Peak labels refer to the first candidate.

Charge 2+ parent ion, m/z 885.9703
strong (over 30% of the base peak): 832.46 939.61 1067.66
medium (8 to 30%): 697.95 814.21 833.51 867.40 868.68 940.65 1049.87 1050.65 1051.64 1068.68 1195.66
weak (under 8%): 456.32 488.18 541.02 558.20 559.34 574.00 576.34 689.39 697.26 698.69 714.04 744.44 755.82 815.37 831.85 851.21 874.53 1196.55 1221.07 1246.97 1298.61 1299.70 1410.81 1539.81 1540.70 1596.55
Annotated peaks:
  939.61 y8+
  1067.66 y9+ +Q
  1195.66 y10+ +K
  697.95 y12++ +AQ
  576.34 b6+
  832.46 b8+ +KQ
  1298.61 b12+
  714.04 b13++ +Q
  1539.81 b14+ +I
  456.32 y4-NH3+
  1050.65 y9-NH3+
  558.20 b6-H2O+
  833.51 b8+ iso1
  940.65 y8+ iso1
  1051.64 y9-NH3+ iso1
  1068.68 y9+ iso1
  1196.55 y10+ iso1
  1299.70 b12+ iso1
  1540.70 b14+ iso1
Call: GGFDAQKQPQQLQIGR [99%]
PTMs: none
Formula: C76H123N25O24
Explained intensity: 73%
Backbone bonds with an ion: 7 of 15
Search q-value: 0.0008
Neutral mass: 1769.926 Da

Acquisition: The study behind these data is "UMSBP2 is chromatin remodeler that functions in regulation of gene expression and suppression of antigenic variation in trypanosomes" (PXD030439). Organism(s): Trypanosoma brucei. Conditions of this sample: material: cell lysate; treatment: affinity pull-down with TbUMSBP2 bait; extract: high-salt eluate, SDS-PAGE gel band, tryptic digest. Proteins were cut into peptides with trypsin. Instrument = LTQ Orbitrap; fragmentation = CID. Fragment m/z values are accurate only to about 0.5.